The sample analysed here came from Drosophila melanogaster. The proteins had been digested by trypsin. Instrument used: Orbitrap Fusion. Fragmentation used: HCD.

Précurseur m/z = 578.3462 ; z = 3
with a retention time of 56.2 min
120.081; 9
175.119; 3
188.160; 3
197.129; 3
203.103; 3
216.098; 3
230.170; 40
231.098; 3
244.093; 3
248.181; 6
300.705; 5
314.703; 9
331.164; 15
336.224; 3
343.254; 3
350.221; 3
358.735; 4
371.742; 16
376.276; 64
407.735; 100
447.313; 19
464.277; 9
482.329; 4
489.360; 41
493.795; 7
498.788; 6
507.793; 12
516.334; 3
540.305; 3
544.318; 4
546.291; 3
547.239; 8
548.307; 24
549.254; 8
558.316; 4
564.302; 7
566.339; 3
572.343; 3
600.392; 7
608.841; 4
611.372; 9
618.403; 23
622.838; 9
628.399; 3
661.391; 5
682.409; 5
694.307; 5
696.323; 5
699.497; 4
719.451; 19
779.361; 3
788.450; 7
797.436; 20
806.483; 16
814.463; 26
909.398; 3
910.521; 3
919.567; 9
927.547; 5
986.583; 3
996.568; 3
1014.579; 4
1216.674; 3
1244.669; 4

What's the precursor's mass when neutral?
The expression (m/z − 1.00728) × 3 evaluates to 1732.017 Da.

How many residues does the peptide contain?
Length: 11 residues.

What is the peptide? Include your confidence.
[TMT6plex]-RLEADLSTELK[TMT6plex] [0.99]

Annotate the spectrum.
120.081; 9 n/a
175.119; 3 n/a
188.160; 3 n/a
197.129; 3 n/a
203.103; 3 internal-TE-28
216.098; 3 n/a
230.170; 40 intact tag
231.098; 3 internal-TE
244.093; 3 n/a
248.181; 6 n/a
300.705; 5 n/a
314.703; 9 b3^2
331.164; 15 n/a
336.224; 3 n/a
343.254; 3 n/a
350.221; 3 b4^2
358.735; 4 n/a
371.742; 16 n/a
376.276; 64 y1
407.735; 100 b5^2
447.313; 19 n/a
464.277; 9 b6^2
482.329; 4 b2-17
489.360; 41 y2
493.795; 7 n/a
498.788; 6 b7-18^2
507.793; 12 b7^2
516.334; 3 n/a
540.305; 3 n/a
544.318; 4 y8-18^2
546.291; 3 n/a
547.239; 8 n/a
548.307; 24 n/a
549.254; 8 n/a
558.316; 4 b8^2
564.302; 7 n/a
566.339; 3 n/a
572.343; 3 precursor-18^3
600.392; 7 y3-18
608.841; 4 y9-18^2
611.372; 9 b3-17
618.403; 23 y3
622.838; 9 b9^2
628.399; 3 b3
661.391; 5 n/a
682.409; 5 b4-17
694.307; 5 n/a
696.323; 5 n/a
699.497; 4 n/a
719.451; 19 y4
779.361; 3 n/a
788.450; 7 n/a
797.436; 20 b5-17
806.483; 16 y5
814.463; 26 b5
909.398; 3 n/a
910.521; 3 b6-17
919.567; 9 y6
927.547; 5 b6
986.583; 3 a7
996.568; 3 b7-18
1014.579; 4 b7
1216.674; 3 a9
1244.669; 4 b9

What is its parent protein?
Protein bicaudal D (BicD, P16568), residues 299 to 309; the same sequence is also encoded elsewhere (other genes: 1).

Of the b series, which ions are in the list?
b3, b4, b5, b6, b7, b8 and b9.

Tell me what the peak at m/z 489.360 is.
The peak at m/z 489.360 belongs to y2, i.e. the last 2 residues (LK), charge 1+.

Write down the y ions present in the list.
y1, y2, y3, y4, y5 and y6.